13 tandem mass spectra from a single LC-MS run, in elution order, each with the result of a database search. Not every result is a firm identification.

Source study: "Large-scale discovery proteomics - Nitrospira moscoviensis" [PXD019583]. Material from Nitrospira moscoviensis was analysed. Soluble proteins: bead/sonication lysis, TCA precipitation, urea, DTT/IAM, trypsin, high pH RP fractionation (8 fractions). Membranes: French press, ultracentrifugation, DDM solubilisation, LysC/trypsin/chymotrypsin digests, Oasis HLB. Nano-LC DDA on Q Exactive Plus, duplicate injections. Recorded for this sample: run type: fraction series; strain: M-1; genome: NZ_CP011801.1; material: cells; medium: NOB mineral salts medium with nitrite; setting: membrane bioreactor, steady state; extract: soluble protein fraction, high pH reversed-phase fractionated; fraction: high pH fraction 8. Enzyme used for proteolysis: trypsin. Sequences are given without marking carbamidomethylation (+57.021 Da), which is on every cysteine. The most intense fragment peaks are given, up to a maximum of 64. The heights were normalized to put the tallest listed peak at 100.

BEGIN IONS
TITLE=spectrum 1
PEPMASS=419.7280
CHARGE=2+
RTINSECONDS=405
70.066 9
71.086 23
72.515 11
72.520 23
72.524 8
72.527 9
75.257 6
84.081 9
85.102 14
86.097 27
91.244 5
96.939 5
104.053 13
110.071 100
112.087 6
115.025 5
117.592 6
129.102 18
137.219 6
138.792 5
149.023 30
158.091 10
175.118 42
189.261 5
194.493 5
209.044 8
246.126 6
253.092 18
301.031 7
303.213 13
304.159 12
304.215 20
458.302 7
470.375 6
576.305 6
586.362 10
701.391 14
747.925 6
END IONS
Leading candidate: HDQGILR [99%]
Elemental formula: C35H59N13O11
Precursor error: -5.1 ppm
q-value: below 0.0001
Source protein: N5-carboxyaminoimidazole ribonucleotide synthase (purK, A0A0K2GJ53)
Interpreted peaks:
175.118,y1 +R
458.302,y4 +GIL
586.362,y5 +Q
701.391,y6 +D
253.092,b2 +HD
158.091,y1-17
86.097,immonium L/I
110.071,immonium H
112.087,immonium R-17

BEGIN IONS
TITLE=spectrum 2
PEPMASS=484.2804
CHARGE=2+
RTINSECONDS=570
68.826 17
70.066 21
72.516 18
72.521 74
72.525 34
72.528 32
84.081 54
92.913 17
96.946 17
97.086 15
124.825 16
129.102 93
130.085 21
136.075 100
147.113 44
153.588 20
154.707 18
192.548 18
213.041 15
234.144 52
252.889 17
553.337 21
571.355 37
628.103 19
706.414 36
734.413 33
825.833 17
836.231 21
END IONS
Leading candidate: RIVTTYSK [90%]
Elemental formula: C43H74N12O13
Precursor error: -3.7 ppm
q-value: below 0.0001
Source protein: Glutamine-dependent NAD(+) synthetase (nadE, A0A0K2G9R3)
Interpreted peaks:
147.113,y1 +K
234.144,y2 +S
571.355,b5
734.413,b6 +Y
129.102,y1-18
130.085,y1-17
553.337,b5-18
84.081,immonium K-17
136.075,immonium Y

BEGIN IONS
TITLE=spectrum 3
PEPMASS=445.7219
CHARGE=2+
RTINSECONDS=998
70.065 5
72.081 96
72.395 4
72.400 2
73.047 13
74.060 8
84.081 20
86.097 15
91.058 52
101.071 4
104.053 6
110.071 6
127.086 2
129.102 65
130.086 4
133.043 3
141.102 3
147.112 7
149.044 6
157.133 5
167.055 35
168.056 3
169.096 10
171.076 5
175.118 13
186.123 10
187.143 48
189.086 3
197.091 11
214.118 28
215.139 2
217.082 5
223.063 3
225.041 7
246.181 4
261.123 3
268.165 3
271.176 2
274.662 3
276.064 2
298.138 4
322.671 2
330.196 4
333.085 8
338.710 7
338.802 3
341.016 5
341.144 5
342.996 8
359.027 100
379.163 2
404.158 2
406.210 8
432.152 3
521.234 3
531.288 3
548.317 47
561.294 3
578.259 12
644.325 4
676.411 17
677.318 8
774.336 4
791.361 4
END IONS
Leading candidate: VNVGDCVK [99%]
Elemental formula: C36H63N11O13S
Precursor error: -3.9 ppm
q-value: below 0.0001
Interpreted peaks:
147.112,y1 +K
246.181,y2 +V
406.210,y3 +C
521.234,y4 +D
261.123,y4(2+)
578.259,y5 +G
677.318,y6 +V
791.361,y7 +N
214.118,b2 +VN
129.102,y1-18
130.086,y1-17
774.336,y7-17
197.091,b2-17
186.123,a2
333.085,int(GDC)
432.152,int(VGDC)
72.081,immonium V
84.081,immonium K-17
133.043,immonium C(cam)

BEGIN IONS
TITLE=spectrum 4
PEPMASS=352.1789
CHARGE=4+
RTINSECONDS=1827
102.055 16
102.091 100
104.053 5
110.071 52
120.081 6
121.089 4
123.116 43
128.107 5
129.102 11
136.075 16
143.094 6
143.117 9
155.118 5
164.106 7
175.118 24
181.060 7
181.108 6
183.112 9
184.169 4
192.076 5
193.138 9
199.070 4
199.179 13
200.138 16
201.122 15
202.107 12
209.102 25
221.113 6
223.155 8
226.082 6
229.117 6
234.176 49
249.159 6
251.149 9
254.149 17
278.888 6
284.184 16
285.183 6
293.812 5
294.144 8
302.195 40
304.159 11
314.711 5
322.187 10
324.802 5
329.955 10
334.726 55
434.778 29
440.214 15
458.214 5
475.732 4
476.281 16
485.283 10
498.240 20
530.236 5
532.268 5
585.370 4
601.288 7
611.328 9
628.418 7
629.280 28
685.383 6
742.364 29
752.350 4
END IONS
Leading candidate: VENIAHLMGHER [99%]
Elemental formula: C59H96N20O18S
Precursor error: -4.8 ppm
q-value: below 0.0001
Source protein: UDP-glucuronate decarboxylase (Uxs, A0A0K2GFL2)
Interpreted peaks:
175.118,y1 +R
304.159,y2 +E
221.113,y3(2+) +H
498.240,y4 +G
629.280,y5 +M
742.364,y6 +L
440.214,y7(2+) +H
293.812,y7(3+)
475.732,y8(2+) +A
229.117,b2 +VE
201.122,a2
322.187,int(IAH)
102.055,immonium E
104.053,immonium M
110.071,immonium H

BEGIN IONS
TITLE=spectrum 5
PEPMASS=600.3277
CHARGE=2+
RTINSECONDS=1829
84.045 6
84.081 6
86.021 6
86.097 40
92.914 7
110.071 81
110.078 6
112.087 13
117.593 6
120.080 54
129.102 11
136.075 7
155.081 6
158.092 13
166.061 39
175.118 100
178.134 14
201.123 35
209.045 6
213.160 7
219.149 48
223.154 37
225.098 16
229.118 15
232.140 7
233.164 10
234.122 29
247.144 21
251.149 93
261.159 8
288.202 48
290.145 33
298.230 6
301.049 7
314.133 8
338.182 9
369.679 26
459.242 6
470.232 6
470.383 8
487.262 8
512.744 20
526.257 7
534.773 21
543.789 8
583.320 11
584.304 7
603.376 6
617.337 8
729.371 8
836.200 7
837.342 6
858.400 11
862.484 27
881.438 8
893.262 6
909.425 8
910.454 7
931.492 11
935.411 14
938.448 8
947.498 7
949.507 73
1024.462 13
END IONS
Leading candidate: LHSTSMVLVGR [99%]
Elemental formula: C51H90N16O15S
Precursor error: -7.0 ppm
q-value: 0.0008
Source protein: Precorrin-4 C(11)-methyltransferase (cobM, A0A0K2GAQ3)
Interpreted peaks:
175.118,y1 +R
232.140,y2 +G
862.484,y8
949.507,y9 +S
543.789,y10(2+) +H
251.149,b2 +LH
338.182,b3 +S
526.257,b5 +TS
158.092,y1-17
931.492,y9-18
369.679,b7-18(2+)
223.154,a2
213.160,int(VL)
225.098,int(HS)
86.097,immonium L/I
110.071,immonium H
112.087,immonium R-17

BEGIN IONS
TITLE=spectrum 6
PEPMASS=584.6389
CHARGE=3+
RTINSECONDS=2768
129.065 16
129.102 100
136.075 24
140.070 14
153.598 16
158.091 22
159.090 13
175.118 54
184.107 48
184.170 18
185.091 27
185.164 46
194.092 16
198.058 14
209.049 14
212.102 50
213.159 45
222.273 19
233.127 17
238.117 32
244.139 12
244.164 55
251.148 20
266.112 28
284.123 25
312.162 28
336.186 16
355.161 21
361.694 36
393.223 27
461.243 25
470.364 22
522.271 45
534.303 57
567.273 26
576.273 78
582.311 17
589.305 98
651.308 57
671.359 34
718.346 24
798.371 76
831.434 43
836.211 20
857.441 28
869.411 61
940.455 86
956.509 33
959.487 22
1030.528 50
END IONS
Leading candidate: KLDDIHAQLEPYGPR [90%]
Elemental formula: C78H122N22O24
Precursor error: -3.1 ppm
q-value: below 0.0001
Source protein: Putative Helicase (C-terminal) (NITMOv2_2415, A0A0K2GCZ6)
Interpreted peaks:
175.118,y1 +R
589.305,y5
718.346,y6 +E
831.434,y7 +L
959.487,y8 +Q
1030.528,y9 +A
361.694,b6(2+)
461.243,b8(2+) +AQ
582.311,b10(2+) +LE
158.091,y1-17
312.162,y3-17
238.117,y4-17(2+)
136.075,immonium Y
Likely co-fragmented peptide: QTAAFEEFAR, charge 2, m/z 585.28; its peaks: y3 393.223, y5 651.308, y6 798.371, y7 869.411, y8 940.455

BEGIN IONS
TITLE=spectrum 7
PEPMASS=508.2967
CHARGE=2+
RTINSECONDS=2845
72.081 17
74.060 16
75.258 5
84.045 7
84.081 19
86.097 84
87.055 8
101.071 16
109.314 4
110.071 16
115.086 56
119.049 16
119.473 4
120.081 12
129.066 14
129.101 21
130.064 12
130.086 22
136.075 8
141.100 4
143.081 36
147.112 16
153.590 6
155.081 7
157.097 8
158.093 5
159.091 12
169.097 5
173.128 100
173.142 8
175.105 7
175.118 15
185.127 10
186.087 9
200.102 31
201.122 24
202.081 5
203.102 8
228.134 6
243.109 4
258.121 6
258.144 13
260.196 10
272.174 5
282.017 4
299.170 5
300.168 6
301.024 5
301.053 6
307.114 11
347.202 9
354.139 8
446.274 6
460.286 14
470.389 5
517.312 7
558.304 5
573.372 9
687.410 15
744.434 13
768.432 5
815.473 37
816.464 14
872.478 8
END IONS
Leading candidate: SLGANLLTAR [99%]
Elemental formula: C43H78N14O14
Precursor error: -3.3 ppm
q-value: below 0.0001
Source protein: Negative regulator of genetic competence ClpC/MecB (clpC, A0A0K2GD33)
Interpreted peaks:
175.118,y1 +R
347.202,y3 +TA
460.286,y4 +L
573.372,y5 +L
687.410,y6 +N
815.473,y8 +GA
201.122,b2 +SL
258.144,b3 +G
158.093,y1-17
173.128,a2
243.109,int(GAN)
299.170,int(ANL)
74.060,immonium T
86.097,immonium L/I
87.055,immonium N

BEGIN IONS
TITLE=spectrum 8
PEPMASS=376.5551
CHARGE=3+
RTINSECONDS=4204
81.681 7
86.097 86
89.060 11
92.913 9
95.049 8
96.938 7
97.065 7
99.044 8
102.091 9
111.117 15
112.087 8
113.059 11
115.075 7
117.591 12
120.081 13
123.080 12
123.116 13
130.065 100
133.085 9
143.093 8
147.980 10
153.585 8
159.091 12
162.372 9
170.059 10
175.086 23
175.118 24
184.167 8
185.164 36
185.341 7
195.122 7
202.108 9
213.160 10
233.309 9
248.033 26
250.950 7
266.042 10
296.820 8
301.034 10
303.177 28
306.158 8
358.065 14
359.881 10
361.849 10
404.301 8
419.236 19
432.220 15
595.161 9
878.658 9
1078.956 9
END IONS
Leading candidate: IVAWLLEQR [95%]
Elemental formula: C53H86N14O13
Precursor error: -5.7 ppm
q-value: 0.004
Source protein: Aminomethyltransferase (gcvT, A0A0K2G6S5)
Interpreted peaks:
175.118,y1 +R
303.177,y2 +Q
432.220,y3 +E
213.160,b2 +IV
185.164,a2
86.097,immonium L/I
112.087,immonium R-17
159.091,immonium W

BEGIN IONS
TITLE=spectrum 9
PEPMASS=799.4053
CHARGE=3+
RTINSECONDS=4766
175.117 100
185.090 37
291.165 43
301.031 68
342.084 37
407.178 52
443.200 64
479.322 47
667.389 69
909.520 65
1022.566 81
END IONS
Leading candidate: FSHAMVM(ox)NLDLVNLQHEIIR [35%]; alternatively FSHAM(ox)VMNLDLVNLQHEIIR [20%]
Interpreted peaks for the first candidate:
175.117,y1 +R
667.389,y5
1022.566,y8 +NLQ
443.200,b4

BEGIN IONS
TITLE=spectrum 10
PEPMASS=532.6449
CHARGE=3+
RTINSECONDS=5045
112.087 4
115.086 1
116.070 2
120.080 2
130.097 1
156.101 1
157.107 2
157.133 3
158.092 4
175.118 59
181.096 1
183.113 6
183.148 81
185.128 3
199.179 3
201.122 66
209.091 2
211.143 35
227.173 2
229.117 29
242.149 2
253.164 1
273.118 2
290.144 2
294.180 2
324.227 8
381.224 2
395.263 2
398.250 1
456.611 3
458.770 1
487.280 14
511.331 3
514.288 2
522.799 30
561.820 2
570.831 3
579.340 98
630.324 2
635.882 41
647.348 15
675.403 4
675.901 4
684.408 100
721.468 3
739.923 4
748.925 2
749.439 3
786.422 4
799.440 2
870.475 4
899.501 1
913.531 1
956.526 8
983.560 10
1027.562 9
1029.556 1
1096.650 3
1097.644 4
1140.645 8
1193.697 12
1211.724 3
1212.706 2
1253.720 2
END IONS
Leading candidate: VEPILAGLRPLFDR [99%]
Elemental formula: C74H122N20O19
Precursor error: -4.2 ppm
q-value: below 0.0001
Source protein: Nitrogen regulatory protein P-II (NITMOv2_3003, A0A0K2GEN6)
Interpreted peaks:
175.118,y1 +R
290.144,y2 +D
647.348,y5 +PLF
458.770,y7(2+) +LR
487.280,y8(2+) +G
522.799,y9(2+) +A
579.340,y10(2+) +L
635.882,y11(2+) +I
684.408,y12(2+) +P
456.611,y12(3+)
748.925,y13(2+) +E
229.117,b2 +VE
157.107,y1-18
158.092,y1-17
273.118,y2-17
630.324,y5-17
786.422,y6-17
899.501,y7-17
956.526,y8-17
1027.562,y9-17
514.288,y9-17(2+)
1140.645,y10-17
570.831,y10-17(2+)
1253.720,y11-17
675.403,y12-18(2+)
675.901,y12-17(2+)
739.923,y13-18(2+)
201.122,a2
157.133,int(LA-28)
183.148,int(PI-28)
185.128,int(LA)
199.179,int(IL-28)
211.143,int(PI)
227.173,int(IL)
242.149,int(LAG)
324.227,int(PIL)
395.263,int(PILA)
398.250,int(AGLR)
112.087,immonium R-17
120.080,immonium F

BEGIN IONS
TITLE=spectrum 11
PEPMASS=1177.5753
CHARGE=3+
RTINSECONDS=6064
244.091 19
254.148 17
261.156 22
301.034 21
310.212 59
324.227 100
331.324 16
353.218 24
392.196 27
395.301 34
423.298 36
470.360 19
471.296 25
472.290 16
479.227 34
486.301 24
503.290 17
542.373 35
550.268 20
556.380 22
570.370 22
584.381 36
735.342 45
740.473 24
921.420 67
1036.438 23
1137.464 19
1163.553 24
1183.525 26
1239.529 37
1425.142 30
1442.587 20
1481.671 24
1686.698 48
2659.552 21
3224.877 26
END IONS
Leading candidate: VPILFLGLSLPEHGYHAPNEYFDWGQASGGMK [90%]
Elemental formula: C165H236N40O45S
Precursor error: -2.5 ppm
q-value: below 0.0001
Source protein: Putative Peptidase M20 (NITMOv2_4593, A0A0K2GJ51)
Interpreted peaks:
392.196,y4
479.227,y5 +S
550.268,y6 +A
735.342,y8 +GQ
921.420,y9 +W
1036.438,y10 +D
1183.525,y11 +F
1686.698,y15
1239.529,y22(2+)
310.212,b3 +VPI
423.298,b4 +L
570.370,b5 +F
740.473,b7 +LG
395.301,a4
542.373,a5
244.091,int(NE)
324.227,int(PIL)
471.296,int(PILF)
584.381,int(PILFL)

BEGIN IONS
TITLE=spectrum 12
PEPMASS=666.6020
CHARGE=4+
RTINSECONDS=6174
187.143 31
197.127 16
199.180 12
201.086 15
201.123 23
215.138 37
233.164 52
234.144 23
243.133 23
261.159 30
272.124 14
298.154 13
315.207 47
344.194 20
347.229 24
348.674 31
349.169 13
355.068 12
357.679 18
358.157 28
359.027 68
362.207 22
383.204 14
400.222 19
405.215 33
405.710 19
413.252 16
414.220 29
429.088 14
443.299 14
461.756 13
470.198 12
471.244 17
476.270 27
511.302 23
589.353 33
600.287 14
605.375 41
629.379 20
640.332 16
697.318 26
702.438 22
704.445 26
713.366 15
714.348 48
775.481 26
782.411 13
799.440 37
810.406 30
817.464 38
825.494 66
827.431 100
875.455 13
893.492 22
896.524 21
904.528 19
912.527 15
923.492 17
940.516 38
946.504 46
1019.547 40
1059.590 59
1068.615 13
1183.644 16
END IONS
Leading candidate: FLTLFAEAIQNTMDTAAPVWKPAK [90%]
Elemental formula: C124H191N29O34S
Precursor error: -1.5 ppm
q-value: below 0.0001
Source protein: Putative RsbT co-antagonist protein rsbRA (NITMOv2_2687, A0A0K2GE18)
Interpreted peaks:
315.207,y3 +PAK
443.299,y4 +K
629.379,y5 +W
825.494,y7 +PV
413.252,y7(2+)
896.524,y8 +A
1068.615,y10 +TA
1183.644,y11 +D
261.159,b2 +FL
362.207,b3 +T
201.123,y2-17
344.194,b3-18
875.455,b8-18
233.164,a2
272.124,int(AEA)
383.204,int(PVW)
511.302,int(PVWK)
Likely co-fragmented peptide: QSDRLNLILEDLLELSK, charge 3, m/z 667.04; its peaks: y2 234.144, y3 347.229, y4 476.270, y5 589.353, y6 702.438, b6 714.348, y7 817.464, b7 827.431, b8 940.516, y8 946.504, y9 1059.590

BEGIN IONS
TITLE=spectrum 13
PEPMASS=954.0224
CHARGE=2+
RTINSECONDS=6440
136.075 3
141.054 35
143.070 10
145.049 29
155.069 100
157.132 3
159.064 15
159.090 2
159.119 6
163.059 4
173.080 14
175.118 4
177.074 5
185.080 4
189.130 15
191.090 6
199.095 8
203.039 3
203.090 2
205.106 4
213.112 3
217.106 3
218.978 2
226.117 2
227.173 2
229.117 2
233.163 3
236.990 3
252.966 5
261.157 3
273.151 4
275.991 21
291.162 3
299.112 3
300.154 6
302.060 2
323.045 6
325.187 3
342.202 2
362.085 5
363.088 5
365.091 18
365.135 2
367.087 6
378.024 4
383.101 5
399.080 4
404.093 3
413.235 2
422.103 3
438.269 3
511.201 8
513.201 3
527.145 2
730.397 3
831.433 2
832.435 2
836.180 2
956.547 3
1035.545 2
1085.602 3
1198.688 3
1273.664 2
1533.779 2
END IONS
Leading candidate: FLLGDYLELLGIAGWAR [90%]
Elemental formula: C92H139N21O23
Precursor error: -2.6 ppm
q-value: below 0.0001
Source protein: Putative N-acetyltransferase (NITMOv2_0525, A0A0K2G7M0)
Interpreted peaks:
175.118,y1 +R
730.397,y7
956.547,y9 +LL
1085.602,y10 +E
1198.688,y11 +L
1533.779,y14 +GDY
261.157,b2 +FL
233.163,a2
136.075,immonium Y
159.090,immonium W